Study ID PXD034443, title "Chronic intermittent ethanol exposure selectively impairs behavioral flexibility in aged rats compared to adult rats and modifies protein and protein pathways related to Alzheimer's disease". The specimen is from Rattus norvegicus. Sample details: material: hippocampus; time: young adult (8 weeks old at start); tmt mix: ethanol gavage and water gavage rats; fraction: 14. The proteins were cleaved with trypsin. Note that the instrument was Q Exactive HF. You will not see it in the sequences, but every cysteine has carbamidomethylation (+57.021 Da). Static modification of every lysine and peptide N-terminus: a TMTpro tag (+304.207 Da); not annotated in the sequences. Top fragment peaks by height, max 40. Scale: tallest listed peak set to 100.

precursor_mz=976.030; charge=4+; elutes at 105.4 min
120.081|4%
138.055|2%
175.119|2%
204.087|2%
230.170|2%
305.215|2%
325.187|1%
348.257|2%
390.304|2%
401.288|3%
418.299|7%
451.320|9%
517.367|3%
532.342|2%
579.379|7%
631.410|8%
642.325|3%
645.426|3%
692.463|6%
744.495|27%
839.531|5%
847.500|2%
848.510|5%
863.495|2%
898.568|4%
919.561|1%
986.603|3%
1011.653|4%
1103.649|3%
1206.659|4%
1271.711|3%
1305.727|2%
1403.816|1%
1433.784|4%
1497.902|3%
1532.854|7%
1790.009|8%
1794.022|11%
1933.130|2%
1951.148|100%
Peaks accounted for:
* 451.32 = y_1 +K
* 579.38 = y_2 +Q
* 692.46 = y_3 +L
* 839.53 = y_4 +F
* 986.60 = y_5 +F
* 1271.71 = y_8 +GNN
* 532.34 = b_2 +NL
* 631.41 = b_3 +V
* 744.50 = b_4 +L
* 898.57 = b_6 +PG
* 1011.65 = b_7 +I
* 1403.82 = b_11
* 325.19 = int(PGIG)
* 120.08 = imm(F)
* 305.22 = whole tag
Candidate: NLVLPGIGSFTIIDGNQVSGEDVGNNFFLQK
Confidence: fairly confident, 90%
Modifications: only the fixed ones
Measured neutral mass: 3900.091 Da
Stretches of unproven order: N1-L2, P5-G6, G8-T11, I12-V23, G24-N26